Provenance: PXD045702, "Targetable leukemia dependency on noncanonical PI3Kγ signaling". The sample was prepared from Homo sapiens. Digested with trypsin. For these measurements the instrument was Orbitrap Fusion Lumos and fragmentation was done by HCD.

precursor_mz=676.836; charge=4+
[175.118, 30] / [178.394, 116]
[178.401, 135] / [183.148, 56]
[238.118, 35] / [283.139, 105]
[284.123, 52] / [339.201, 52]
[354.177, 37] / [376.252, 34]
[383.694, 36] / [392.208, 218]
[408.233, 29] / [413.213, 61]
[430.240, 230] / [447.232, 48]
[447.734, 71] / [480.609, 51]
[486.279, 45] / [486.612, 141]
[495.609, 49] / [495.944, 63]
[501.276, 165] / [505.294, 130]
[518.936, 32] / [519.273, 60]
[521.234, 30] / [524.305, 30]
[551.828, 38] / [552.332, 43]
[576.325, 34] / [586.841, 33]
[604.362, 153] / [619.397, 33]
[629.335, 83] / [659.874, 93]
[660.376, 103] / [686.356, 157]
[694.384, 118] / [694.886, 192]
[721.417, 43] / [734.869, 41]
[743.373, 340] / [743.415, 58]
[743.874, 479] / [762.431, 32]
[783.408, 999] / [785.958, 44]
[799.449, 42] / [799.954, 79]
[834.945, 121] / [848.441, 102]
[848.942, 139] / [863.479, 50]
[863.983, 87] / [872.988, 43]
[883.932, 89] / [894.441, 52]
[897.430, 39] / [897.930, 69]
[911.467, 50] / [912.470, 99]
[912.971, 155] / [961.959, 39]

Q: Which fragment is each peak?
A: 175.118 y1 +R; 430.240 y4 +PTG; 501.276 y5 +A; 629.335 y6 +Q; 686.356 y7 +G; 783.408 y8 +P; 392.208 y8 2+; 911.467 y9 +Q; 376.252 b1 +[+304.2071]-A; 505.294 b2 +E; 604.362 b3 +V; 762.431 b5 +AS; 551.828 b8 2+ +ALR; 897.430 b13 2+; 413.213 y4-NH3; 383.694 y8-NH3 2+; 894.441 y9-NH3; 447.232 y9-H2O 2+; 659.874 b10-H3PO4 2+; 743.373 b11-H3PO4 2+; 848.441 b13-H3PO4 2+; 912.470 b14-H3PO4 2+; 283.139 QPG internal; 339.201 PLQ internal; 354.177 PGQA internal; 552.332 b8 2+ isotope; 660.376 b10-H3PO4 2+ isotope; 743.874 b11-H3PO4 2+ isotope; 848.942 b13-H3PO4 2+ isotope; 897.930 b13 2+ isotope; 912.971 b14-H3PO4 2+ isotope

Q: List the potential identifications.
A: {"[+304.2071]-AEVASALRS[+79.9663]FS[+79.9663]PLQPGQAPTGR": "85%", "[+304.2071]-AEVAS[+79.9663]ALRSFS[+79.9663]PLQPGQAPTGR": "15%"}
Same sequence; the site is what is uncertain.

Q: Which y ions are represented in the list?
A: y1, y4, y5, y6, y7, y8 and y9.

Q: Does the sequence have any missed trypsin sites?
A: The enzyme failed to cut after R8, giving a count of 1.